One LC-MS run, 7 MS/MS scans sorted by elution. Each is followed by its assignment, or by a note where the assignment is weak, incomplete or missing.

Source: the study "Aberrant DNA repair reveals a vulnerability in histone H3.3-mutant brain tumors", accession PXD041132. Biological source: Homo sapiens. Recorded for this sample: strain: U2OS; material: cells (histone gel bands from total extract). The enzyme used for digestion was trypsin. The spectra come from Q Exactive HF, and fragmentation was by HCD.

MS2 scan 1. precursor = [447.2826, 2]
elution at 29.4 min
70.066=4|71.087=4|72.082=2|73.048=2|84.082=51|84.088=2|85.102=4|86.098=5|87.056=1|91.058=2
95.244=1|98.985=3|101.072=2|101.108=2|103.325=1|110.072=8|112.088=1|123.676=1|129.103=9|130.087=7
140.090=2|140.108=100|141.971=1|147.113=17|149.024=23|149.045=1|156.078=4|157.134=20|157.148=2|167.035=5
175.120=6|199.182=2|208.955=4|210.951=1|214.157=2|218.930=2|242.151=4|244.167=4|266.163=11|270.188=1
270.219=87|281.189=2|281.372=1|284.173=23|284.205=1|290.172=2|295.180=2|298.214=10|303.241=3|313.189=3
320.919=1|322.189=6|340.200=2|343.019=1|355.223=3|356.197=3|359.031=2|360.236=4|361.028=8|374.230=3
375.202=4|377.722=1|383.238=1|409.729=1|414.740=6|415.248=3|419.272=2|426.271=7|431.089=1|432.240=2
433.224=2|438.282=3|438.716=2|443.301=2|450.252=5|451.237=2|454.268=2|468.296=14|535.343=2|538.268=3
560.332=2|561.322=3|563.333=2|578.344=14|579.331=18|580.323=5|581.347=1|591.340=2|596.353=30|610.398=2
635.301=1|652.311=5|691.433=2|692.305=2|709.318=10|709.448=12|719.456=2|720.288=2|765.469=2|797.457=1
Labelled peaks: y1 +K (147.113); y2 +H (284.173); y4 +AL (468.296); y5 +Q (596.353); y6 +L (709.448); y6(2+) (355.223); b2 +K(prop)L (298.214); b3 +Q (426.271); b5 +AL (610.398); b6(2+) +H (374.230); y1-H2O (129.103); y1-NH3 (130.087); y2-H2O (266.163); y5-NH3 (579.331); y5-NH3(2+) (290.172); b2-NH3 (281.189); a1 (157.134); a2 (270.219); prec-H2O(2+) (438.282); internal LQ-CO (214.157); internal LQ (242.151); internal LQA (313.189); internal ALH (322.189); Imm-K-NH3 (84.082); Imm-L/I (86.098); Imm-Q (101.072); Imm-K (101.108); Imm-H (110.072)
Interpretation: K(prop)LQALHK (prob. 90%)
Explained intensity: 53%
From protein: Regulator of G-protein signaling 22 (RGS22, Q8NE09)

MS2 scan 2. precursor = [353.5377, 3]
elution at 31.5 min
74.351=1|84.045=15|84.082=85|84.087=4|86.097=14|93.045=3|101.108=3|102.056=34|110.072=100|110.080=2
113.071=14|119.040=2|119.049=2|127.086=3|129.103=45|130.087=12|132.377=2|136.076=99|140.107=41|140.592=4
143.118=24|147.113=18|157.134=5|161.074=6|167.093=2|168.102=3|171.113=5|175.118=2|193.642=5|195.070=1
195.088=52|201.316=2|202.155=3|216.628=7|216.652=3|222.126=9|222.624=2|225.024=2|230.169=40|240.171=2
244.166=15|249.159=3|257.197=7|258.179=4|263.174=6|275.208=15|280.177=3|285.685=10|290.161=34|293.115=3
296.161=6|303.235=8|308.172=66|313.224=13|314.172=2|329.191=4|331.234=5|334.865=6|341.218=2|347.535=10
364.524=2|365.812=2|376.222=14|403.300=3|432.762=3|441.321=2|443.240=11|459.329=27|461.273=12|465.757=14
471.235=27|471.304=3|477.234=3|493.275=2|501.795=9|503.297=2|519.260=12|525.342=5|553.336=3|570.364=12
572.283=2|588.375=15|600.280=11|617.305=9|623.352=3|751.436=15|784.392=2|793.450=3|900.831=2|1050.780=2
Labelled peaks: y1 +K (147.113); y2 +K (275.208); y3 +K(prop) (459.329); y3(2+) (230.169); y4 +E (588.375); y5 +Y (751.436); y5(2+) (376.222); y6(2+) +L (432.762); y7(2+) +G (461.273); b2 +HG (195.088); b3 +L (308.172); b4 +Y (471.235); b5 +E (600.280); b6 +K(prop) (784.392); y1-H2O (129.103); y1-NH3 (130.087); y2-H2O (257.197); y2-NH3 (258.179); y3-H2O (441.321); y4-H2O (570.364); y4-H2O(2+) (285.685); b3-H2O (290.161); a2 (167.093); a3 (280.177); a4 (443.240); a5 (572.283); prec-H2O(3+) (347.535); internal GL-CO (143.118); internal GL (171.113); internal YE (293.115); internal EK(prop)-H2O (296.161); internal K(prop)K (313.224); internal EK(prop) (314.172); internal YEK(prop) (477.234); Imm-E-H2O (84.045); Imm-K-NH3 (84.082); Imm-L/I (86.097); Imm-K (101.108); Imm-E (102.056); Imm-H (110.072); Imm-Y (136.076)
Interpretation: HGLYEK(prop)KK (prob. 80%) or HGLYEKK(prop)K (prob. 10%)
Localization is not certain.
From protein: Small ribosomal subunit protein eS24 (RPS24, P62847)

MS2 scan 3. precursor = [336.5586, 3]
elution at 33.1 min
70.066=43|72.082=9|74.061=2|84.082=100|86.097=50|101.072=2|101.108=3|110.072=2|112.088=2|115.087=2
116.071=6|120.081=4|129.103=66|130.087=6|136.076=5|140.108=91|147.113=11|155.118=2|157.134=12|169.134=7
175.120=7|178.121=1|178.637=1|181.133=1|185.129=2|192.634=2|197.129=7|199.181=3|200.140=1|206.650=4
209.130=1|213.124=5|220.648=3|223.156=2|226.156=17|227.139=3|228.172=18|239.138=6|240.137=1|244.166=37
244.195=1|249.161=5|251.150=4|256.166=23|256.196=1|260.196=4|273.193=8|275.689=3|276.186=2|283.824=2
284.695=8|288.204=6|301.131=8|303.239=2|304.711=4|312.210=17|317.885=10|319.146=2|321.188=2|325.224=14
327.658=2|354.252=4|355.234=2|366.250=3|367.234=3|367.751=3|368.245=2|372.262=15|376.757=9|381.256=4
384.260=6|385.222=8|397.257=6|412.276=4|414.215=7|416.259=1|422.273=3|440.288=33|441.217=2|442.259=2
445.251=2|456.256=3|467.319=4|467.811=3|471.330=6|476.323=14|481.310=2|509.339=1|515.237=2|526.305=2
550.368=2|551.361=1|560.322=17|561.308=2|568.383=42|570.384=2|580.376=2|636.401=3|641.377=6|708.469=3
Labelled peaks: y1 +K (147.113); y1(2+) (74.061); y2 +P (244.166); y3 +K (372.262); y4 +V (471.330); y5 +P (568.383); y5(2+) (284.695); y6(2+) +K(prop) (376.757); y7(2+) +A (412.276); b2 +K(prop)A (256.166); b3 +K(prop) (440.288); b3(2+) (220.648); y1-H2O (129.103); y1-NH3 (130.087); y2-H2O (226.156); y2-NH3 (227.139); y3-H2O (354.252); y3-NH3 (355.234); y3-NH3(2+) (178.121); y5-NH3 (551.361); y5-NH3(2+) (276.186); y6-NH3(2+) (368.245); b2-NH3 (239.138); b3-H2O (422.273); a1 (157.134); a2 (228.172); internal PVK (325.224); Imm-P (70.066); Imm-V (72.082); Imm-K-NH3 (84.082); Imm-K (101.108)
Interpretation: K(prop)AK(prop)PVKPK (prob. 75%) or (prop)-KAK(prop)PVKPK (prob. 10%)
Localization is not certain.
From protein: Histone H1.0 (H1-0, P07305)

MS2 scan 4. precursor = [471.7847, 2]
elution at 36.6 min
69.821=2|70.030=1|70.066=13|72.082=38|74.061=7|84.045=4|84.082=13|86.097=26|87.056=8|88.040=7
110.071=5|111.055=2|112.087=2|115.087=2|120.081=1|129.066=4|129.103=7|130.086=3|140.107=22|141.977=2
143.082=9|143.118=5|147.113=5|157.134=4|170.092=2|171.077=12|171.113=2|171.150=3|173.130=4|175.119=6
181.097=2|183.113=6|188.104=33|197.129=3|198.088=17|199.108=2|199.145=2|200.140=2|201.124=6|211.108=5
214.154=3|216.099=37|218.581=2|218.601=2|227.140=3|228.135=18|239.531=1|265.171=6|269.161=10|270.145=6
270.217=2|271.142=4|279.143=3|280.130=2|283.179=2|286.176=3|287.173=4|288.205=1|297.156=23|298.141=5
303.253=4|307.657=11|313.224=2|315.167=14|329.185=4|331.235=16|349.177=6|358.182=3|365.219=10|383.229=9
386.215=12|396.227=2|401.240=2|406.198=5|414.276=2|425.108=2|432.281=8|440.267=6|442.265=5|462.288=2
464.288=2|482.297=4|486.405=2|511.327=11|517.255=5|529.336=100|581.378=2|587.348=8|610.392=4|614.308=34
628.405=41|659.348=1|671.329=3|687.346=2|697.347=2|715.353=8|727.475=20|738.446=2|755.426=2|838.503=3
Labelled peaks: y1 +K (147.113); y2 +K(prop) (331.235); y3 +T (432.281); y4 +P (529.336); y4(2+) (265.171); y5 +V (628.405); y6 +V (727.475); b2 +NT (216.099); b3 +V (315.167); y1-H2O (129.103); y1-NH3 (130.086); y2-H2O (313.224); y3-H2O (414.276); y4-H2O (511.327); y5-H2O (610.392); b2-H2O (198.088); b3-H2O (297.156); b3-NH3 (298.141); b4-H2O (396.227); a1 (87.056); a2 (188.104); a3 (287.173); internal PT-CO (171.113); internal VV-CO (171.150); internal TV-CO (173.130); internal PT-H2O (181.097); internal TV-H2O (183.113); internal VP (197.129); internal PT (199.108); internal VV (199.145); internal TV (201.124); internal TK(prop) (286.176); internal PTK(prop)-H2O (365.219); internal PTK(prop) (383.229); internal VPTK(prop) (482.297); Imm-P (70.066); Imm-V (72.082); Imm-T (74.061); Imm-K-NH3 (84.082)
Interpretation: NTVVPTK(prop)K (prob. 90%)
Explained intensity: 61%
From protein: Endoplasmic reticulum chaperone BiP (HSPA5, P11021)

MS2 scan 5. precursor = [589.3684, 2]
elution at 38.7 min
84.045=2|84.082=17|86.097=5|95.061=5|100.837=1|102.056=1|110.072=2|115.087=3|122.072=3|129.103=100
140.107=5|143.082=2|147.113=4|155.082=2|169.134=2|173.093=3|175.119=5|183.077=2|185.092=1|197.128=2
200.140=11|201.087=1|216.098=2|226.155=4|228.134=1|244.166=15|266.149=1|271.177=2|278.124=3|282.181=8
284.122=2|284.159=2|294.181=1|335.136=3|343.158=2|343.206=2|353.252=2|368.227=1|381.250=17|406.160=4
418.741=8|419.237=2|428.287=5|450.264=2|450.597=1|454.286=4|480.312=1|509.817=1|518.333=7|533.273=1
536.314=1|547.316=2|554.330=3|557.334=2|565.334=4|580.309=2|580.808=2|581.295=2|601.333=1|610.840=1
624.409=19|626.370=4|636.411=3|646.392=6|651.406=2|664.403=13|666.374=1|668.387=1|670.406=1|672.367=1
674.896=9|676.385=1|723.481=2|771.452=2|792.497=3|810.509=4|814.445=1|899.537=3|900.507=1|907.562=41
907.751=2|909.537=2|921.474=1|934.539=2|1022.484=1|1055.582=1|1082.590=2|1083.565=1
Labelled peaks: y1 +K (147.113); y2 +P (244.166); y5 +PK(prop)V (624.409); y6 +V (723.481); y7 +S (810.509); y8 +P (907.562); y8(2+) (454.286); y9(2+) +K (518.333); b2 +AA (143.082); b3 +K (271.177); b4 +P (368.227); b5(2+) +S (228.134); b6 +V (554.330); y1-H2O (129.103); y2-H2O (226.155); y7-H2O (792.497); y9-NH3(2+) (509.817); b6-H2O (536.314); a2 (115.087); internal PSV-H2O (266.149); internal PSV (284.159); internal VPK(prop) (381.250); internal PSVPK(prop) (565.334); internal PSVPK(prop)V (664.403); Imm-K-NH3 (84.082)
Interpretation: AAKPSVPK(prop)VPK (prob. 85%) or something unlisted (prob. 15%)
Explained intensity: 63%
From protein: Histone H1.10 (H1-10, Q92522)

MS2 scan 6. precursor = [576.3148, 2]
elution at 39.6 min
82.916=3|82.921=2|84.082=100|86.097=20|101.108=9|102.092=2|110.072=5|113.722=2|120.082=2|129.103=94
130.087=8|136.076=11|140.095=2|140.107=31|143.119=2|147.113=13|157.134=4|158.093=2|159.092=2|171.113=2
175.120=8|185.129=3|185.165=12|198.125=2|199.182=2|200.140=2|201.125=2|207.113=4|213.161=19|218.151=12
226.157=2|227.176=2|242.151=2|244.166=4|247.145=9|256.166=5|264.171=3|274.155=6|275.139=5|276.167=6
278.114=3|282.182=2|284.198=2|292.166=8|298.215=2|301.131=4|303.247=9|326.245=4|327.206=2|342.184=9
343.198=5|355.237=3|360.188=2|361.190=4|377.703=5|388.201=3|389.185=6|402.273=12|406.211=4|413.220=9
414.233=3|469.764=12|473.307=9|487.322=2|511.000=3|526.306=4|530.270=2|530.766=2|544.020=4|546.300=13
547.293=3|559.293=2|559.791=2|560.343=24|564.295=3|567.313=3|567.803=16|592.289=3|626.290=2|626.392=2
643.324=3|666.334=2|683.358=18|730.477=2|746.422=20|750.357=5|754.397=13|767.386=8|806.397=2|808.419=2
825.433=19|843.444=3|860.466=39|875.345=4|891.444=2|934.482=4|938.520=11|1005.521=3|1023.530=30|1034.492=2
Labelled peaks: y1 +K (147.113); y2 +A (218.151); y3 +K(prop) (402.273); y4 +A (473.307); y5 +S (560.343); y6 +W (746.422); y7 +N (860.466); y8 +Y (1023.530); b2 +KY (292.166); b3 +N (406.211); b4 +W (592.289); b6 +SA (750.357); b7 +K(prop) (934.482); b8 +A (1005.521); y1-H2O (129.103); y1-NH3 (130.087); y2-H2O (200.140); y2-NH3 (201.125); y7-NH3 (843.444); b2-H2O (274.155); b2-NH3 (275.139); b3-H2O (388.201); b3-NH3 (389.185); a1 (101.108); a2 (264.171); a4 (564.295); prec-H2O(2+) (567.313); prec-NH3(2+) (567.803); internal AK(prop)A (327.206); internal SAK(prop) (343.198); internal SAK(prop)A (414.233); Imm-K-NH3 (84.082); Imm-Y (136.076); Imm-W (159.092)
Interpretation: KYNWSAK(prop)AK (prob. 90%)
Explained intensity: 57%
From protein: Large ribosomal subunit protein eL37 (RPL37, P61927)

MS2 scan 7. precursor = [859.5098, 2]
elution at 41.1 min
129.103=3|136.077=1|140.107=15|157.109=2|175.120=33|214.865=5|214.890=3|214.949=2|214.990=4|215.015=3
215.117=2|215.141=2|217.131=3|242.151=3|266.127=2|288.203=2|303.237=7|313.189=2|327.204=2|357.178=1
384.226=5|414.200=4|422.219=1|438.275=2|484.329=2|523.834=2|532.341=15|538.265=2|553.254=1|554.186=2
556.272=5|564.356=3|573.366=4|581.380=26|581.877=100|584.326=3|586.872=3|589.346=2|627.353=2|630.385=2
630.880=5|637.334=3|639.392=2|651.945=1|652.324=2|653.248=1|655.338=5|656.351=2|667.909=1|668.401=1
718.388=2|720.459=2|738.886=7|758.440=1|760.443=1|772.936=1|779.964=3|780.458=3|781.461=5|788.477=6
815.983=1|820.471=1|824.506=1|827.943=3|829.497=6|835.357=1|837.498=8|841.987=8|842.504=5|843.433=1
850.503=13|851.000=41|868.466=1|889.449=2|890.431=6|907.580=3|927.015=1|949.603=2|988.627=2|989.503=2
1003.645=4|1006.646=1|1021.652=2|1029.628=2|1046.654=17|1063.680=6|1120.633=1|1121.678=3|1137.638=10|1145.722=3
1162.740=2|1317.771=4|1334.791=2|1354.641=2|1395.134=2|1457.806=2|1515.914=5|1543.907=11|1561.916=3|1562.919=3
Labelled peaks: y1 +R (175.120); y2 +L (288.203); y4 +PV (484.329); y5 +P (581.380); y9 (1063.680); y9(2+) (532.341); y10 +V (1162.740); y10(2+) (581.877); y11(2+) +D (639.392); y12 +G (1334.791); y12(2+) (667.909); y14(2+) +GK(prop) (788.477); b4 (384.226); b6 +GD (556.272); b7 +V (655.338); b11 (1137.638); b15 (1543.907); y1-H2O (157.109); y5-NH3 (564.356); y6-NH3 (720.459); y8-NH3 (949.603); y9-NH3 (1046.654); y9-NH3(2+) (523.834); y10-NH3 (1145.722); y10-NH3(2+) (573.366); y11-H2O(2+) (630.385); y11-NH3(2+) (630.880); y12-NH3 (1317.771); y14-NH3(2+) (779.964); b6-H2O (538.265); b7-H2O (637.334); b11-NH3 (1120.633); a7 (627.353); a15 (1515.914); prec-H2O(2+) (850.503); prec-NH3(2+) (851.000); internal GK(prop) (242.151); internal AGK(prop) (313.189); internal PTK (327.204); internal K(prop)GD (357.178); internal GK(prop)GD (414.200)
Interpretation: AAGK(prop)GDVPTKRPPVLR (prob. 90%)
Explained intensity: 68%
From protein: Large ribosomal subunit protein eL8 (RPL7A, P62424)